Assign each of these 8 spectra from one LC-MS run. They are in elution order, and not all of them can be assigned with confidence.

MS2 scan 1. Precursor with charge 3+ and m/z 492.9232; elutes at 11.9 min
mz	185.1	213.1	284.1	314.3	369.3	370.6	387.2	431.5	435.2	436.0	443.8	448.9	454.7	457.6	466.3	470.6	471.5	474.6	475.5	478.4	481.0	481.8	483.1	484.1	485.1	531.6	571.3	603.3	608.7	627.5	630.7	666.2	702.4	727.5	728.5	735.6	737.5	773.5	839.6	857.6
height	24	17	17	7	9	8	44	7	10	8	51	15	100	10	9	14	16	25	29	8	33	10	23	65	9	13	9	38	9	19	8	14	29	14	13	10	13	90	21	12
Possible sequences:
- N[Deamidated]GDKIAHLHSANAK (about even)
Measured neutral mass: 1475.748 Da
Peak identities: 369.3 is b7^2, 370.6 is y7^2, 454.7 is y13^3, 531.6 is y10^2, 627.5 is y6, 630.7 is b12^2, 666.2 is b13^2, 737.5 is b7

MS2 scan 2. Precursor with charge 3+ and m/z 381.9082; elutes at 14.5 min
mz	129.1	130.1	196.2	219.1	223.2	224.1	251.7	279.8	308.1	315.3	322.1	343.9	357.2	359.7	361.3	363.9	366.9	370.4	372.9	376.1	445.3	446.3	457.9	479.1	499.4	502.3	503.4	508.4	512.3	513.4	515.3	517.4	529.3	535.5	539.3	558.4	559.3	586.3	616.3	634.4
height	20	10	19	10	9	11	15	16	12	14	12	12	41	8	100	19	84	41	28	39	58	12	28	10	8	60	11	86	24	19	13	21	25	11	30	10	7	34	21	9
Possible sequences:
- KTVE[Carbamidomethyl]ALGLKK (about even)
- KTVEALGLK[Carbamidomethyl]K (less likely)
The site of the modification is ambiguous.
Measured neutral mass: 1142.703 Da
Peak identities (first sequence): 223.2 is y4^2, 279.8 is y5^2, 315.3 is y6^2, 376.1 is prec-H2O^3, 445.3 is y4, 446.3 is y4 13C, 457.9 is y8^2, 499.4 is b9^2 or y9-H2O^2, 508.4 is y9^2, 515.3 is b4, 558.4 is y5, 586.3 is b5

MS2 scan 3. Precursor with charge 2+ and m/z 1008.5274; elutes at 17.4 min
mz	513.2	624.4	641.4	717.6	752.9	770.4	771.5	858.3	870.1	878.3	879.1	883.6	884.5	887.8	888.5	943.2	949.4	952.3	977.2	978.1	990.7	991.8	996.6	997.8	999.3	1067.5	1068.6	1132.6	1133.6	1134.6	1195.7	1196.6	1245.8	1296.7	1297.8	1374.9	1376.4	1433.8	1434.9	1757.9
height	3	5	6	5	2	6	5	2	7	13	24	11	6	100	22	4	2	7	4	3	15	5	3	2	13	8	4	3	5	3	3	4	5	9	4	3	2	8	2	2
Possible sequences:
- IKPNEHTQAIIEQHGGSR at M+1 (almost certain)
Calculated monoisotopic mass: 2014.0344 Da; Measured neutral mass: 2015.040 Da (M+1 peak)
Peak identities: 513.2 is y5, 624.4 is y6-NH3, 641.4 is y6, 717.6 is y13^2, 770.4 is y7, 883.6 is y8, 884.5 is y8 13C, 887.8 is y16^2, 996.6 is y9, 999.3 is prec-H2O^2, 1067.5 is y10, 1068.6 is y10 13C, 1132.6 is b10, 1195.7 is y11, 1245.8 is b11, 1296.7 is y12, 1297.8 is y12 13C, 1374.9 is b12, 1433.8 is y13, 1434.9 is y13 13C

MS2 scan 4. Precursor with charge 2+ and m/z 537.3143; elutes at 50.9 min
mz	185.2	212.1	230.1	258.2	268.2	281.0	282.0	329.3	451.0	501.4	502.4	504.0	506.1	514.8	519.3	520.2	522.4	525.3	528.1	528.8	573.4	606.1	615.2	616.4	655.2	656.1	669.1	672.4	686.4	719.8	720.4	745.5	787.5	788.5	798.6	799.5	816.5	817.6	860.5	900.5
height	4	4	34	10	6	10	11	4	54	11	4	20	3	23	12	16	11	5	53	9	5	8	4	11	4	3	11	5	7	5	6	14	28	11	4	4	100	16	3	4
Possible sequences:
- [Carbamidomethyl]-SIAEDIIKK (about even)
Measured neutral mass: 1072.614 Da
Peak identities: 230.1 is a2, 258.2 is b2, 329.3 is b3, 501.4 is y4, 502.4 is y4 13C, 528.1 is prec-H2O^2, 573.4 is b5, 616.4 is y5, 686.4 is b6, 745.5 is y6, 798.6 is y7-H2O, 816.5 is y7, 817.6 is y7 13C

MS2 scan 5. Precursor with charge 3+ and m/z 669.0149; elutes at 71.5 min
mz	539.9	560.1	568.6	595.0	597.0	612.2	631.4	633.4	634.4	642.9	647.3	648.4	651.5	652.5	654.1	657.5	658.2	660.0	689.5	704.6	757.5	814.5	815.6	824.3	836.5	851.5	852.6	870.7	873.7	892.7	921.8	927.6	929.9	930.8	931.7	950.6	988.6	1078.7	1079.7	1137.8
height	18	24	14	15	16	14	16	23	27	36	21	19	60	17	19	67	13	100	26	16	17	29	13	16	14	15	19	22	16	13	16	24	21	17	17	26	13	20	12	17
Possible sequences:
- [Carbamidomethyl]-KDAVNTGAIFNNTNEVLK (about even)
- K[Carbamidomethyl]DAVNTGAIFNNTNEVLK (less likely)
The site of the modification is ambiguous.
Measured neutral mass: 2004.023 Da
Peak identities (first sequence): 539.9 is y9^2, 595.0 is b11^2, 642.9 is b12-H2O^2, 651.5 is y12-H2O^2 or b12^2, 660.0 is y12^2, 814.5 is b8, 815.6 is b8 13C, 824.3 is b15^2, 873.7 is b16^2, 927.6 is b9, 931.7 is y8, 1078.7 is y9, 1079.7 is y9 13C

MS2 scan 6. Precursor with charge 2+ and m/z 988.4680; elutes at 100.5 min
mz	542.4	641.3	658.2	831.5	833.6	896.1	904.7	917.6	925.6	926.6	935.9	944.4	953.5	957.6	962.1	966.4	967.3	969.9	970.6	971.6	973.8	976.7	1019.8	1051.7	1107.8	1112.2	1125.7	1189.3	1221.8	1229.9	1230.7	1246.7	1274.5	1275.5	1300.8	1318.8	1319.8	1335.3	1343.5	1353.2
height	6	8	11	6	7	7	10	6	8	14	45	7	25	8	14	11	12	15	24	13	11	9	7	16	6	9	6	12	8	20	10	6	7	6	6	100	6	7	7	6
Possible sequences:
- NN[Deamidated]NTNVPGIFAAGDVTDQK (less likely)
- NNN[Deamidated]TNVPGIFAAGDVTDQK (less likely)
- NNNTN[Deamidated]VPGIFAAGDVTDQK (less likely)
- N[Deamidated]NNTNVPGIFAAGDVTDQK (less likely)
The site of the modification is ambiguous.
Measured neutral mass: 1974.921 Da
Peak identities (first sequence): 542.4 is b5-NH3, 641.3 is b6-NH3, 658.2 is b6, 833.6 is y8, 904.7 is y9, 925.6 is b9, 1051.7 is y10, 1125.7 is b11-H2O, 1221.8 is y12, 1300.8 is y13-H2O, 1318.8 is y13, 1319.8 is y13 13C

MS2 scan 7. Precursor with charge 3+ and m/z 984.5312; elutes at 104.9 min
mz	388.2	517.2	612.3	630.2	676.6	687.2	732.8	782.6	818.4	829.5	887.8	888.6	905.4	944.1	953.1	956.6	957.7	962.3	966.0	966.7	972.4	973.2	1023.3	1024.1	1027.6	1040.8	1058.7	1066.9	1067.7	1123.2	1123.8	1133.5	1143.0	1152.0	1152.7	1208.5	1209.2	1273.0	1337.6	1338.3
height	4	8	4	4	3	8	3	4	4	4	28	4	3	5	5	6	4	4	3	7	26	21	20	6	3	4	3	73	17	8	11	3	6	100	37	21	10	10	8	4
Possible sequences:
- EM[Oxidation]EEIGLSTGLPLVLHGGTGIPTKDIQK at M+2 (almost certain)
Calculated monoisotopic mass: 2948.5529 Da; Measured neutral mass: 2950.572 Da (M+2 peak)
Peak identities: 517.2 is b4-H2O, 630.2 is b5-H2O, 687.2 is b6-H2O, 732.8 is y14^2, 782.6 is y15^2, 818.4 is b7, 829.5 is y7, 887.8 is y17^2, 905.4 is b8, 944.1 is y18^2, 972.4 is y19^2, 1023.3 is y20^2, 1066.9 is y21^2, 1123.2 is y22^2, 1152.0 is y23^2, 1208.5 is y24^2, 1273.0 is y25^2 or b25-H2O^2, 1337.6 is y26^2, 1338.3 is b26^2

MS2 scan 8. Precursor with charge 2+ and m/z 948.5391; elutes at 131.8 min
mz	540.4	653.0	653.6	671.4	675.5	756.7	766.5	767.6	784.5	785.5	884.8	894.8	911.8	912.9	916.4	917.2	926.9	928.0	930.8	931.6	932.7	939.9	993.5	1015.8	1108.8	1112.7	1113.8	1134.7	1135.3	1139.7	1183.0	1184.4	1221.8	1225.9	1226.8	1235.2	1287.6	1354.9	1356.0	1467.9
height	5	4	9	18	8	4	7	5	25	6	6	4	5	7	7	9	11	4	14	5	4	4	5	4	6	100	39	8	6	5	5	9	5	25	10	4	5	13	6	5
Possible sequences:
- ISEVLELPNLIE[Carbamidomethyl]IQTK (less likely)
- ISEVLELPNLIEIQTK[Carbamidomethyl] (less likely)
The site of the modification is ambiguous.
Measured neutral mass: 1895.064 Da
Peak identities (first sequence): 653.6 is b6-H2O, 671.4 is b6, 675.5 is y5, 766.5 is b7-H2O, 784.5 is b7, 785.5 is b7 13C, 939.9 is prec-H2O^2, 1015.8 is y8, 1108.8 is b10, 1112.7 is y9, 1113.8 is y9 13C, 1221.8 is b11, 1225.9 is y10, 1226.8 is y10 13C, 1354.9 is y11, 1356.0 is y11 13C, 1467.9 is y12

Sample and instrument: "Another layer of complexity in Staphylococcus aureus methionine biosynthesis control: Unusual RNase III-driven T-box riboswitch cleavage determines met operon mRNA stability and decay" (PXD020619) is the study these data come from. Species sampled: Staphylococcus aureus subsp. aureus str. Newman. Conditions of this sample: strain: Newman; material: cells; medium: chemically defined medium without methionine; treatment: methionine addition after methionine deprivation; dose: 10 mM methionine; time: 60 min after methionine addition; method: Orbitrap Elite, label-free. Enzymatic digestion was performed using trypsin. Peptides were fragmented with CID. Fragment tolerance: 0.5 m/z.